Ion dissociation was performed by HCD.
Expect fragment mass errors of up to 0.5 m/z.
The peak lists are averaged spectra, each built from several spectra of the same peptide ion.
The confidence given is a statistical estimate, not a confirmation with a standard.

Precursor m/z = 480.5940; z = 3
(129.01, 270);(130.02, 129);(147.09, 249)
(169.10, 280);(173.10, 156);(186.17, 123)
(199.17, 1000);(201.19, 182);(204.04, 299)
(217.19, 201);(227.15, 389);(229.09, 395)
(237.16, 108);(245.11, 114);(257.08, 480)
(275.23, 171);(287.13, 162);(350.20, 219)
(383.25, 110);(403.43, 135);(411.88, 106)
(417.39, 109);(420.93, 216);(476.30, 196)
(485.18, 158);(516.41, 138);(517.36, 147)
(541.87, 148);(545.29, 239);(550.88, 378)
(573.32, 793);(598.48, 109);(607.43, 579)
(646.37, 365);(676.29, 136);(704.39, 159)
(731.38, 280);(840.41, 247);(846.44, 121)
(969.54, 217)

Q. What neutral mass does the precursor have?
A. By the relation M = (m/z − 1.00728) × 3, M is 1438.760 Da.

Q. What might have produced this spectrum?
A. IILMEGHTGAAAAGK (confidence 99%)

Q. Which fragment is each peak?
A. 199.17 is a2, 607.43 is y13^2, 257.08 is y3-H2O, 227.15 is b2, 550.88 is y12^2, 646.37 is y8, 204.04 is y2, 147.09 is y1, 840.41 is y10, 545.29 is y7, 969.54 is y11, 420.93 is y10^2, 275.23 is y3, 485.18 is y11^2, 541.87 is y12-H2O^2, 186.17 is y2-H2O, 383.25 is y9-H2O^2, 598.48 is y13-H2O^2, 411.88 is y10-H2O^2

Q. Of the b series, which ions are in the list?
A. b2.

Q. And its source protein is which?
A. Flagellar biosynthesis protein FlhA (flhA, P76298), residues 95 to 109.

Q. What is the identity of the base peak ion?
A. m/z 199.17 = a2; the first 2 residues (II), charge 1+, minus CO.